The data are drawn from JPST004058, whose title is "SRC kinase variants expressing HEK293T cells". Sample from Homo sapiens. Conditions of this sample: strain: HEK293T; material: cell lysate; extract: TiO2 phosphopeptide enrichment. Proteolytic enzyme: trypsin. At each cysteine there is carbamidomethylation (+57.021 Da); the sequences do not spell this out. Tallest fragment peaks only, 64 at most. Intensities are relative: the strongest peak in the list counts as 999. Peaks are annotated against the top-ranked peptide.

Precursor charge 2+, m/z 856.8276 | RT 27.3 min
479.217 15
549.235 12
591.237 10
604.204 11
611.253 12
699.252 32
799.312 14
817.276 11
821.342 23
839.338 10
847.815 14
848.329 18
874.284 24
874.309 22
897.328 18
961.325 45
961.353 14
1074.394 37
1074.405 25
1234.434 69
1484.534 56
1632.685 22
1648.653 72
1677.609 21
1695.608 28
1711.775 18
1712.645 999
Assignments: 479.22 = b4, 699.25 = y10++, 799.31 = y12++, 817.28 = y5, 821.34 = b7-H2O, 847.82 = precursor-H2O++, 874.28 = y6, 897.33 = y7-CH4SO, 961.33 = y7, 1074.41 = y8, 1234.43 = y9, 1484.53 = y11, 1712.65 = precursor
Call: DLSYCLSGM(+15.99)Y(+79.97)DHR - firm
Mass error: +2.0 ppm | Explained intensity: 81% | Backbone bonds with an ion: 8 of 12 | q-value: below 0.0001 | Protein match: Heterogeneous nuclear ribonucleoprotein F (HNRNPF, P52597) | Protein positions: 263-275 | Precursor neutral mass: 1711.641 Da